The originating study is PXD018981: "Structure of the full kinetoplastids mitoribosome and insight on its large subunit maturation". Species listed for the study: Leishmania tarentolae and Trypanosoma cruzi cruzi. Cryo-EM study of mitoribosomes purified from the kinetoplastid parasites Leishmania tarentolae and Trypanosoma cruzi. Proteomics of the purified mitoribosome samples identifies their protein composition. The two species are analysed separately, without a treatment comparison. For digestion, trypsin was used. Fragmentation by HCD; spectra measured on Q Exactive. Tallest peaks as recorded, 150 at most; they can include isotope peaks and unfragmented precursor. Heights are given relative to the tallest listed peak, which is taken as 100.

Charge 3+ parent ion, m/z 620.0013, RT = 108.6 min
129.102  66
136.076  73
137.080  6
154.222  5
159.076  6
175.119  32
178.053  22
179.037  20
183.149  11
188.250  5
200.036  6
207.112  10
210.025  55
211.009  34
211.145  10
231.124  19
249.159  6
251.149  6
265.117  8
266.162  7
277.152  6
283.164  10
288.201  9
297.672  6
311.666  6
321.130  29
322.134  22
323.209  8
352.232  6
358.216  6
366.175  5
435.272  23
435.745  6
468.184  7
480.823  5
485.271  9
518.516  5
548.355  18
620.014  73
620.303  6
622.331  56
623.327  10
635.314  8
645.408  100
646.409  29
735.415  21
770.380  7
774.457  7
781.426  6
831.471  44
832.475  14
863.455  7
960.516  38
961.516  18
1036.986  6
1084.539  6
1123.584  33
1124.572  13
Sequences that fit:
1. KLQDHLYEGEPLFLR - 99%
Modifications: none
Formula: C86H132N22O24
Mass error: +1.9 ppm
Intensity explained: 55%
Cleavages seen: 11 of 14
Organism: Leishmania tarentolae
Peak assignments: y1 = 175.119; y2 = 288.201; y3 = 435.272; y4 = 548.355; y5 = 645.408; y5²⁺ = 323.209; y6 = 774.457; y7 = 831.471; y8 = 960.516; y9 = 1123.584; b4 = 485.271; b5 = 622.331; b5²⁺ = 311.666; b6 = 735.415; b9 = 1084.539; b3-H2O = 352.232; internal PL-CO = 183.149; internal PL = 211.145; internal LY-CO = 249.159; internal HL = 251.149; internal LY = 277.152; internal DHL = 366.175; Y immonium = 136.076; Y immonium isotope = 137.080; y5 isotope = 646.409; y7 isotope = 832.475; y8 isotope = 961.516